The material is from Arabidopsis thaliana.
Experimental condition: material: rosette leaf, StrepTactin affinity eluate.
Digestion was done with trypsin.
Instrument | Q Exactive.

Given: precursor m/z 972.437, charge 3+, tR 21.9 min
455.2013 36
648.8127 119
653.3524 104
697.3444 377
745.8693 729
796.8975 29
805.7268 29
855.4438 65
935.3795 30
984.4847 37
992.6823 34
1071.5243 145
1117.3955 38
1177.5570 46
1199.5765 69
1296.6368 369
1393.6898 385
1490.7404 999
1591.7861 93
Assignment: YYQAGSSEM[+15.9949]FGSTPPPQSETTPFHPR (fairly confident, 90%)
Elemental formula: C129H183N33O43S
Monoisotopic mass: 2914.2868 Da
Explained intensity: 94%
Residues whose order the peaks leave open: Y1-Q3, A4-S12, P22-R26
Peak annotations:
y5: 653.3524
y7: 855.4438
y8: 984.4847
y9: 1071.5243
y10: 1199.5765
y11: 1296.6368
y11++: 648.8127
y12: 1393.6898
y12++: 697.3444
y13: 1490.7404
y13++: 745.8693
y14: 1591.7861
b3: 455.2013